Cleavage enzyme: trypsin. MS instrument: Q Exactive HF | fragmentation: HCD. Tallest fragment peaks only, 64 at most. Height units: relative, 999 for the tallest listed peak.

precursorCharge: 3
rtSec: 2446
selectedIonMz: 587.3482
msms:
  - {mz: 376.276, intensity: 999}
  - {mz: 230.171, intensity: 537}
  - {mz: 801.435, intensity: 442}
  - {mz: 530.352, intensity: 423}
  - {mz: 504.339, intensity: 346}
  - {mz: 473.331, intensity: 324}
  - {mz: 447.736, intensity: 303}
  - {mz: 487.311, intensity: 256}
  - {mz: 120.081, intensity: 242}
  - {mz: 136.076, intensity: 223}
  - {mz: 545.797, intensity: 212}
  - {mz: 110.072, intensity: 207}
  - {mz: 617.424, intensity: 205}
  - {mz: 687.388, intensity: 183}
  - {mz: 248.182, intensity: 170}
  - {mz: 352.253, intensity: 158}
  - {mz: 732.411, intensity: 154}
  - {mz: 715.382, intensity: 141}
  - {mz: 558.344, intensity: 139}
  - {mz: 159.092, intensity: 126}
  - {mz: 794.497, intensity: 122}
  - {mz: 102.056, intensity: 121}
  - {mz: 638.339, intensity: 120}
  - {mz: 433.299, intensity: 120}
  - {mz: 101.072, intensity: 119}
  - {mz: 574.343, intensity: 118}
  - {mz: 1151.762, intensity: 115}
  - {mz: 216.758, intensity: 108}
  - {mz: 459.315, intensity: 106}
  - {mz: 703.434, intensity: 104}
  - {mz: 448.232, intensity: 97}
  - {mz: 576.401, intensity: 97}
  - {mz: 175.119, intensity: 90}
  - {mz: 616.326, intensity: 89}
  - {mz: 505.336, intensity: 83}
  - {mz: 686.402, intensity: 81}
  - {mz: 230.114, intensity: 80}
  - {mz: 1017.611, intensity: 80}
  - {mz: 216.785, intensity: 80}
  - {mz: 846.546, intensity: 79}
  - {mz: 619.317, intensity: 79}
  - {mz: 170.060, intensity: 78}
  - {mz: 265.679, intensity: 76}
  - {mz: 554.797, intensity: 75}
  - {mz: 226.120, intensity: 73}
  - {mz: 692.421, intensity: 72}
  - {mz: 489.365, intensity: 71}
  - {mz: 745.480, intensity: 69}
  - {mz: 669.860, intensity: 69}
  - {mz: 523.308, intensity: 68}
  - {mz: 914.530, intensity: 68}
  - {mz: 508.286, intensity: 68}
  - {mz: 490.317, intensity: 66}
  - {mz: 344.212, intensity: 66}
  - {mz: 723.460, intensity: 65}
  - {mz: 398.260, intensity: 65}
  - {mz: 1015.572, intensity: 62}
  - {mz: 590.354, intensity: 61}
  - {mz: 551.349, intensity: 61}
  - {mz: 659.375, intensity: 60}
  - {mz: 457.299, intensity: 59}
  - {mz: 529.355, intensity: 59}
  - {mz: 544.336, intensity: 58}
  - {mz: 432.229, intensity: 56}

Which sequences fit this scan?
(tmt)-ASVAQDITQLQK(tmt)
ID confidence: 0.99

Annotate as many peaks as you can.
y1: 376.276
tag ion: 230.171
b6: 801.435
a4: 530.352
y2: 504.339
b3: 487.311
y3: 617.424
b4: 558.344
imm. Q: 101.072
a3: 459.315
b5: 686.402
y5: 846.546
y4: 745.480
b7: 914.530
b8: 1015.572

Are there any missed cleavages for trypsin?
Missed cleavages: none.

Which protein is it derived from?
Dual specificity protein phosphatase (Dusp3, A0ABK0LDS2), residues 68 to 79.

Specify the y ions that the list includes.
y1, y2, y3, y4 and y5.

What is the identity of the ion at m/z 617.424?
m/z 617.424 is y3: the last 3 residues (LQK), charge 1+.